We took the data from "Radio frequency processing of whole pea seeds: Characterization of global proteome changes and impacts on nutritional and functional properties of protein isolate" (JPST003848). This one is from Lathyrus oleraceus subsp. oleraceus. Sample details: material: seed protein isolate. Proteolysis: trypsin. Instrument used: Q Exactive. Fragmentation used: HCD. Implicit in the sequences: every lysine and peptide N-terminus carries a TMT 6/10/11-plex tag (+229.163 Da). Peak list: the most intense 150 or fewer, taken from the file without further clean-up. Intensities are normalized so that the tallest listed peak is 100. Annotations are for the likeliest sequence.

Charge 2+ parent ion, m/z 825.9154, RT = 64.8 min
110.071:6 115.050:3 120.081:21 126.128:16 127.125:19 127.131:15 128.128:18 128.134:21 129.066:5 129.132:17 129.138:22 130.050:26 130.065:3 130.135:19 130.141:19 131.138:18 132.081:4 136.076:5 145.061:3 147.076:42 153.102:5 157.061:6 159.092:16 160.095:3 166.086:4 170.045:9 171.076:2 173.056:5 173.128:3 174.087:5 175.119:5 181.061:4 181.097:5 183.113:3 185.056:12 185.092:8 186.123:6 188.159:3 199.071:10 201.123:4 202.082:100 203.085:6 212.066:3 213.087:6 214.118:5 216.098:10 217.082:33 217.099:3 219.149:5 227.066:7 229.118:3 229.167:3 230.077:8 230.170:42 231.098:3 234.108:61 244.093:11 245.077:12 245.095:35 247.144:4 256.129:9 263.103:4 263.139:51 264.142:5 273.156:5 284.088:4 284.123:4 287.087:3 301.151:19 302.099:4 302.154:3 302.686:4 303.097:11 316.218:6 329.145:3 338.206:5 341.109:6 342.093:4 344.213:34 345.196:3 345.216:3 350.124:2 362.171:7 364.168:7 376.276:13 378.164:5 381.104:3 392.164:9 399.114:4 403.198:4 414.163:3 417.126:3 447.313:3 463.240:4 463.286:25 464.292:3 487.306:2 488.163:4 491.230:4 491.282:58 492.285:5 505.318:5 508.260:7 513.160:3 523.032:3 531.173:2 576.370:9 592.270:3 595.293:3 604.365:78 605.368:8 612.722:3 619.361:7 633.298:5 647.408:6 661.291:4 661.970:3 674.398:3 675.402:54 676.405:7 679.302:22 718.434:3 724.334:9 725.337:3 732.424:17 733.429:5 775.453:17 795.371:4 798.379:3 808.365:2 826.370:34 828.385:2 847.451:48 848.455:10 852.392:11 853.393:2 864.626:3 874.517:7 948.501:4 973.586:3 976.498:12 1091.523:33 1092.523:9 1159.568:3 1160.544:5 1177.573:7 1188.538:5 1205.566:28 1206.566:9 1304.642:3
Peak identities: y1 (147.076), y2 (234.108), y11 (1160.544), b1 (344.213), b2 (491.282), b3 (604.365), b4 (675.402), b5 (732.424), b6 (847.451), b7 (976.498), b8 (1091.523), b9 (1205.566), b10 (1304.642), y1-H2O (129.066), y2-H2O (216.098), y2-NH3 (217.082), b9-NH3 (1188.538), a1 (316.218), a2 (463.286), a3 (576.370), a4 (647.408), a7 (948.501), a9 (1177.573), int GD-CO (145.061), int GD (173.056), int IS-CO (173.128), int IS-H2O (183.113), int NV-CO (186.123), int IS (201.123), int DN-CO (202.082), int NV (214.118), int DE-H2O (227.066), int DN (230.077), int AGD (244.093), int DE (245.077), int GDE-H2O (284.088), int GDE (302.099), int DNV (329.145), int GDED (417.126), imm. F (120.081), tag ion (230.170), tag reporter (126.128), tag reporter (127.125), tag reporter (127.131), tag reporter (128.128), tag reporter (128.134), tag reporter (129.132), tag reporter (129.138), tag reporter (130.135), tag reporter (130.141), tag reporter (131.138), int DN-CO+i (203.085), y2-H2O+i (217.099), b1+i (345.216), a2+i (464.292), b2+i (492.285), b3+i (605.368), b4+i (676.405), b5+i (733.429), b6+i (848.455), b8+i (1092.523), b9+i (1206.566)
Possible identities:
1. NFLAGDEDNVISQ (prob. 99%)
PTMs: only the fixed ones
Calculated monoisotopic mass: 1649.8100 Da
Precursor mass error: +3.8 ppm
Share of listed intensity explained: 65%
Residues the ladder does not order: none